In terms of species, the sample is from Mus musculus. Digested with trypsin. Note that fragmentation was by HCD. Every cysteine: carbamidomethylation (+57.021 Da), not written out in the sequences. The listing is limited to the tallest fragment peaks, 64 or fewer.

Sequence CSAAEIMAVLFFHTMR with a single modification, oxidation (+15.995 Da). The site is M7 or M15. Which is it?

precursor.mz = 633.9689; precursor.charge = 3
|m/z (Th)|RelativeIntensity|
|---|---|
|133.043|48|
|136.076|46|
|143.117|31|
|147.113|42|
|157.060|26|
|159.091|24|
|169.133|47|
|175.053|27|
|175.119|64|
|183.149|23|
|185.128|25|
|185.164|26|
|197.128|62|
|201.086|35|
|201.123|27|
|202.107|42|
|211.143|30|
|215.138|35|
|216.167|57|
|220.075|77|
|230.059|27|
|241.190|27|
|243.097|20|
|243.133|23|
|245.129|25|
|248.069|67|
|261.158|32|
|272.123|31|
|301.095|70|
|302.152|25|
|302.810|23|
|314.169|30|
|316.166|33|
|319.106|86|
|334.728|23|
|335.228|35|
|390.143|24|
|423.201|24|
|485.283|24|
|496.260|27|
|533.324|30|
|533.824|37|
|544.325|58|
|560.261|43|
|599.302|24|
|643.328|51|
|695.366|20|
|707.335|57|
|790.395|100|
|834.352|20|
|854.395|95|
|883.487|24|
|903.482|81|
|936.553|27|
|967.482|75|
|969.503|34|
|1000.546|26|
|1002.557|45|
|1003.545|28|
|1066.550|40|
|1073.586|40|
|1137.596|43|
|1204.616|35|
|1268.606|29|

The modification lies on M15, hence CSAAEIMAVLFFHTM[Oxidation]R. Compatible with y4+ at 560.261, y5+ at 707.335 and y7+ at 967.482: M15. Not compatible: M7.

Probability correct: 98%
Fragment annotation: 133.04 = a1+, 175.12 = y1+, 220.08 = a2+, 230.06 = b2-H2O+, 248.07 = b2+, 272.12 = y4-NH3++, 301.10 = b3-H2O+, 302.15 = MAV internal, 314.17 = AEI internal, 316.17 = IMA internal, 319.11 = b3+, 390.14 = b4+, 423.20 = y3+, 496.26 = y4-CH4SO+, 560.26 = y4+, 643.33 = y5-CH4SO+, 707.34 = y5+, 790.40 = y6-CH4SO+, 834.35 = b8+, 854.40 = y6+, 903.48 = y7-CH4SO+, 967.48 = y7+, 1066.55 = y8+, 1073.59 = y9-CH4SO+, 1137.60 = y9+